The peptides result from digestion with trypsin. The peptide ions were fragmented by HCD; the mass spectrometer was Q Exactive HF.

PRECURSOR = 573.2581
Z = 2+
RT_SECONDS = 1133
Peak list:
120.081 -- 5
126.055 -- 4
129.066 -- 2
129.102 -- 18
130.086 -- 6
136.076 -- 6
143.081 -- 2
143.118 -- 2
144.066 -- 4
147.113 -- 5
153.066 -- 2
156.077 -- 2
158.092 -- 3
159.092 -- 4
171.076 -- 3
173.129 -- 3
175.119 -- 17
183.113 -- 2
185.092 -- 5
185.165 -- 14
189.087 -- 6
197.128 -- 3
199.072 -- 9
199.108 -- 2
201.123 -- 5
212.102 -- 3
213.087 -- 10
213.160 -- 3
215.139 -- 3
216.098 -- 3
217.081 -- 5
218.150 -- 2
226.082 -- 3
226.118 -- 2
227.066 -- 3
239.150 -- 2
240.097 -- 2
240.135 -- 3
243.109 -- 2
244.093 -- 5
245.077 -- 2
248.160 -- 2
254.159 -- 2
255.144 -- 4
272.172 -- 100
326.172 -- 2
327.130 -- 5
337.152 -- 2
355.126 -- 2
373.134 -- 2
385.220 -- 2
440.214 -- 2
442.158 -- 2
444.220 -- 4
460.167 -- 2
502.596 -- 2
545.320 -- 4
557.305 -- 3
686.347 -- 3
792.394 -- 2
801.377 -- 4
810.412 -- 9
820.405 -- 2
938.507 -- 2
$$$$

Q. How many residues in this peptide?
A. A total of 10 residues.

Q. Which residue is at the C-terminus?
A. R (arginine).

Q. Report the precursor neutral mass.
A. 1144.502 Da, calculated as (m/z − 1.00728) × 2.

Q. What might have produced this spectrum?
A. DTQDELGDPR
How sure: very strong, 99%

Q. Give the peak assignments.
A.
ion	m/z
y2	272.172
y1	175.119
internal DP	213.087
b2-H2O	199.072
a2	189.087
b2	217.081
internal QD	244.093
internal DP-CO	185.092
b3-H2O	327.130
y2-NH3	255.144
y7	801.377
y4	444.220
internal DE-H2O	227.066
y5	557.305
internal QD-CO	216.098
y6	686.347
y1-NH3	158.092
internal DE	245.077
y2-H2O	254.159
b4	460.167
internal QDE	373.134
b4-H2O	442.158
internal QDE-H2O	355.126